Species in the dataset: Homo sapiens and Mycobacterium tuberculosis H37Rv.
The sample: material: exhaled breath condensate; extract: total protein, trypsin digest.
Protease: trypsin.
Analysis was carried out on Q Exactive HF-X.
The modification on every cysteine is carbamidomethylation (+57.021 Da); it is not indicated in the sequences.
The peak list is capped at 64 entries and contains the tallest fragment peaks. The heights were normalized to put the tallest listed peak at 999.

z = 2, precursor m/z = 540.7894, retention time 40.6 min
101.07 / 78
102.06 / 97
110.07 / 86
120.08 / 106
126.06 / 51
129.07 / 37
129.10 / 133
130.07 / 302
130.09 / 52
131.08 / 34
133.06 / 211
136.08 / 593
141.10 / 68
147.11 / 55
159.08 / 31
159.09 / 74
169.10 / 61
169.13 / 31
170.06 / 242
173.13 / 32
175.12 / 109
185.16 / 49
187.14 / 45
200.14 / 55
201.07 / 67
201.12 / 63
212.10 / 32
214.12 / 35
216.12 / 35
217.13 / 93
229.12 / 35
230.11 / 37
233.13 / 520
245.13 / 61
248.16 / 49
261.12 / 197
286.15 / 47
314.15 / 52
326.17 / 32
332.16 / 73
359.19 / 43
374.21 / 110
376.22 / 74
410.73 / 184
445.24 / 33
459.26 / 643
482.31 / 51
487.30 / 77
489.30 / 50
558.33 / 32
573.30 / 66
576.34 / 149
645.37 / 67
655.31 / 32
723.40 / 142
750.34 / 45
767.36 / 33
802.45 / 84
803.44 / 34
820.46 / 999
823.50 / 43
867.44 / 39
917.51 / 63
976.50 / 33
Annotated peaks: y1 = 147.11; y2 = 248.16; y3 = 376.22; y4 = 489.30; y5 = 576.34; y6 = 723.40; y7 = 820.46; y7++ = 410.73; y8 = 917.51; y8++ = 459.26; b2 = 261.12; y1-H2O = 129.10; y1-NH3 = 130.09; y3-NH3 = 359.19; y7-H2O = 802.45; a2 = 233.13; internal SL-CO = 173.13; internal SL = 201.12; internal QT-H2O = 212.10; internal PF-CO = 217.13; internal QT = 230.11; internal PF = 245.13; internal PFS-H2O = 314.15; internal PFS = 332.16; internal PFSL = 445.24; internal PFSLQ = 573.30; Imm-Q = 101.07; Imm-F = 120.08; Imm-Y = 136.08
Top candidate: YPPFSLQTK - confident
Formula: C52H77N11O14; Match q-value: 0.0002; Protein: Possible transmembrane protein (Rv1888c, O07744); Location: 92-100; Neutral mass: 1079.564 Da; Order not shown by the fragments: none
Another precursor seems to contribute: SATQAAAATAESALGAAR/3 at m/z 539.94, with b2 = 159.08; y1 = 175.12; y4 = 374.21; y5 = 487.30; y6 = 558.33; y7 = 645.37